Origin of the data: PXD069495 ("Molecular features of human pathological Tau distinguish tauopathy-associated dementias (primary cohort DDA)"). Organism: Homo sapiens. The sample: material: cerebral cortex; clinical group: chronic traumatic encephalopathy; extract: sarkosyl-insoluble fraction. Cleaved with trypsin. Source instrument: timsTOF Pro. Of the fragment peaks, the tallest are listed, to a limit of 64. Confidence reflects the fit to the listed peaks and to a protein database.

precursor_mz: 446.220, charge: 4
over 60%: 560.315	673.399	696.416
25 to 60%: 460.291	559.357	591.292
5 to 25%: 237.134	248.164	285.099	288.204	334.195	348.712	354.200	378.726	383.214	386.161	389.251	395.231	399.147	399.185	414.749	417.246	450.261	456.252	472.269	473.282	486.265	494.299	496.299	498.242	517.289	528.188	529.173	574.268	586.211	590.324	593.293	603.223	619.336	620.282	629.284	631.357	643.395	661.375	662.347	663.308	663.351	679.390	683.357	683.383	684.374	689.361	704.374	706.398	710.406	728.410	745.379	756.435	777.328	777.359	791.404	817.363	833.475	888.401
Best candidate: QC[Propionamide]NEGFAQHHVATIR [very high]
Chemical formula: C75H116N26O23S | Share of listed intensity explained: 34% | Cleavages seen: 8 of 14 | Neutral mass: 1780.851 Da | Termini: one end was not made by the enzyme | Stretches of unproven order: Q1-N3, E4-G5, F6-Q8, I14-R15
Marked peaks: 285.099 (b2-H2O), 288.204 (y2), 348.712 (y6++), 389.251 (y3), 399.147 (b3-H2O), 417.246 (y7++), 460.291 (y4), 472.269 (y8-H2O++), 528.188 (b4-H2O), 529.173 (b4-NH3), 559.357 (y5), 590.324 (y10++), 603.223 (b5), 679.390 (y6-NH3), 683.357 (y12++), 696.416 (y6), 833.475 (y7)